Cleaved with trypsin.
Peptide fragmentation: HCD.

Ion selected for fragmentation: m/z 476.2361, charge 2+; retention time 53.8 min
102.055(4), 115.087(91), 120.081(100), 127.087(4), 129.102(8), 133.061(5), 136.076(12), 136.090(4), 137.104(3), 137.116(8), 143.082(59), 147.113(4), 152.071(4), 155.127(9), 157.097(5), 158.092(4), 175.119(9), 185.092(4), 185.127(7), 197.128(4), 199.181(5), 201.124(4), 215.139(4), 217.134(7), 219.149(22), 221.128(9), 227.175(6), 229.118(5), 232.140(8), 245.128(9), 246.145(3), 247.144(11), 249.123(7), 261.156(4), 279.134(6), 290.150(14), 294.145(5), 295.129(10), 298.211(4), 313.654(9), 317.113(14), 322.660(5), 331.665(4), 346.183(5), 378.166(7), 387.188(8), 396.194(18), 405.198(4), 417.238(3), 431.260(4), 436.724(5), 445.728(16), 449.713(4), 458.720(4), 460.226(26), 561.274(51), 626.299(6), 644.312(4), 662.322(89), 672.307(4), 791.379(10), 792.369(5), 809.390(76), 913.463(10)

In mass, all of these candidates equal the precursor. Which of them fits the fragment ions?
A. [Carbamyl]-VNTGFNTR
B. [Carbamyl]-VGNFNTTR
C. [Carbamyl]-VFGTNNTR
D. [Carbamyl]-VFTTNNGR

Which one? D, [Carbamyl]-VFTTNNGR.

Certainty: confident
Marked peaks: 115.087 (a1) | 120.081 (immonium F) | 143.082 (b1) | 158.092 (y1-NH3) | 175.119 (y1) | 221.128 (int FT-CO) | 232.140 (y2) | 249.123 (int FT) | 290.150 (b2) | 322.660 (y6-H2O^2) | 331.665 (y6^2) | 346.183 (y3) | 396.194 (y7-H2O^2) | 405.198 (y7^2) | 460.226 (y4) | 561.274 (y5) | 644.312 (y6-H2O) | 662.322 (y6) | 791.379 (y7-H2O) | 792.369 (y7-NH3) | 809.390 (y7)